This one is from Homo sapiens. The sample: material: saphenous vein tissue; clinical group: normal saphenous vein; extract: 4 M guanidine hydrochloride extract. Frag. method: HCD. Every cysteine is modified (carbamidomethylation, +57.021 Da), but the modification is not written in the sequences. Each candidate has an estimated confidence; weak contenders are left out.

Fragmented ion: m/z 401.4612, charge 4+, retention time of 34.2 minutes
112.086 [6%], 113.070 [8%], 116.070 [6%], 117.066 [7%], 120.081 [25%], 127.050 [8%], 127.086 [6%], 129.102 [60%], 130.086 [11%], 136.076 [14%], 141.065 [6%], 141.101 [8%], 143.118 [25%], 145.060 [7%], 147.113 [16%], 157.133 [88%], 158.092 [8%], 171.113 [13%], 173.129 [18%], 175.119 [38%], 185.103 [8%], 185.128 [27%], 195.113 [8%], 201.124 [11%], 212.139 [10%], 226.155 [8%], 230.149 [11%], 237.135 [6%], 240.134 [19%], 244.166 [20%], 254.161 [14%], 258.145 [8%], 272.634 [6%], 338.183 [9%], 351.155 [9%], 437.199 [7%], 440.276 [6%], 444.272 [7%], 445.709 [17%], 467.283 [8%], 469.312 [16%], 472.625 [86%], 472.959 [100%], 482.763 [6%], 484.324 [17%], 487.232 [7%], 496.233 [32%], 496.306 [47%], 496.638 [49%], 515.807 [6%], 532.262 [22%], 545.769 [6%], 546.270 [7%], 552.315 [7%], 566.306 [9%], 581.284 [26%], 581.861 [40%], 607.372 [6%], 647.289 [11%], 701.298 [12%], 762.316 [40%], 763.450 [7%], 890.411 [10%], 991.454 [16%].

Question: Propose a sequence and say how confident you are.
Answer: ALGSLAVTKN(+0.98)DGHYR
Chance of being right: 99%

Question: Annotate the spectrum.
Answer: 112.09: imm R-NH3; 136.08: imm Y; 157.13: a_2+; 158.09: y_1-NH3+; 175.12: y_1+; 185.13: b_2+; 240.13: internal LGS-H2O; 258.15: internal LGS; 338.18: y_2+; 437.20: y_7-NH3++; 445.71: y_7++; 487.23: y_8-H2O++; 496.23: y_8++; 532.26: y_4+; 545.77: y_9++; 546.27: y_9++ isotope; 581.28: y_10++; 647.29: y_5+; 762.32: y_6+; 890.41: y_7+; 991.45: y_8+